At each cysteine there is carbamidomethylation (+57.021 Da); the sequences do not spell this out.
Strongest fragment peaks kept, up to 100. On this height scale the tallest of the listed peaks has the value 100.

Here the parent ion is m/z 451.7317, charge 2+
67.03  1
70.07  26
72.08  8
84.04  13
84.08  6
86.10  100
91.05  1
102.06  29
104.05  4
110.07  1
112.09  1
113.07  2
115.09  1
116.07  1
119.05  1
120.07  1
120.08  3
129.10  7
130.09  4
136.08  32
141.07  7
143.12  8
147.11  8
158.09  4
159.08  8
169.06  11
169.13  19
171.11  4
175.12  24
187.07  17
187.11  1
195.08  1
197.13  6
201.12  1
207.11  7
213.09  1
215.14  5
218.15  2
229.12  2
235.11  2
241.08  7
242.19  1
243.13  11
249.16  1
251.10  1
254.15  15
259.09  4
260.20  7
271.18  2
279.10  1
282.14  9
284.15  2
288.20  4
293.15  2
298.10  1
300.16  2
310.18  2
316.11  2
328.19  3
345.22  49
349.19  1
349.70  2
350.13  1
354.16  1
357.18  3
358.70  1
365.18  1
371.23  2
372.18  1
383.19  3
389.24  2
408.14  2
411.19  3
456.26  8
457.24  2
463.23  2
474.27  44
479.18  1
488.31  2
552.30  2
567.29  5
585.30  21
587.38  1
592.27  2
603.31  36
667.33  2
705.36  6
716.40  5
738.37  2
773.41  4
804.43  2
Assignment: EGLEEGLR, probability 99%
Modified residues: none
Molecular formula: C37H63N11O15
Monoisotopic mass: 901.4505 Da
Precursor error: -1.8 ppm
Species: Segatella baroniae
Precursor neutral mass: 901.449 Da
Identified fragments: 84.04 -> imm. E-H2O | 86.10 -> imm. L/I | 102.06 -> a1 | 112.09 -> imm. R-NH3 | 143.12 -> GL-CO internal | 158.09 -> y1-NH3 | 159.08 -> a2 | 169.06 -> b2-H2O | 171.11 -> GL internal | 175.12 -> y1 | 187.07 -> b2 | 215.14 -> LE-CO internal | 241.08 -> EE-H2O internal | 243.13 -> LE internal | 259.09 -> EE internal | 271.18 -> y2-NH3 | 282.14 -> b3-H2O | 288.20 -> y2 | 293.15 -> y5-H2O^2 | 298.10 -> EEG-H2O internal | 300.16 -> b3 | 316.11 -> EEG internal | 328.19 -> y3-NH3 | 345.22 -> y3 | 349.70 -> y6-H2O^2 | 354.16 -> LEE-H2O internal | 358.70 -> y6^2 | 372.18 -> LEE internal | 411.19 -> b4-H2O | 456.26 -> y4-H2O | 457.24 -> y4-NH3 | 474.27 -> y4 | 585.30 -> y5-H2O | 603.31 -> y5 | 716.40 -> y6 | 773.41 -> y7
Probably mixed in: YADYELK (2+, m/z 451.22): 147.11 -> y1 | 235.11 -> b2 | 260.20 -> y2 | 350.13 -> b3 | 389.24 -> y3 | 552.30 -> y4 | 667.33 -> y5 | 738.37 -> y6

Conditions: The sample analysed here came from Segatella baroniae B14. Protein extraction, SDS-PAGE, in-gel tryptic digest, STAGE tips; nano-LC (C18, 110 min gradient) on Q Exactive HF-X, label-free quantification with MaxQuant. The proteins underwent trypsin digestion. Precursor fragmentation: HCD.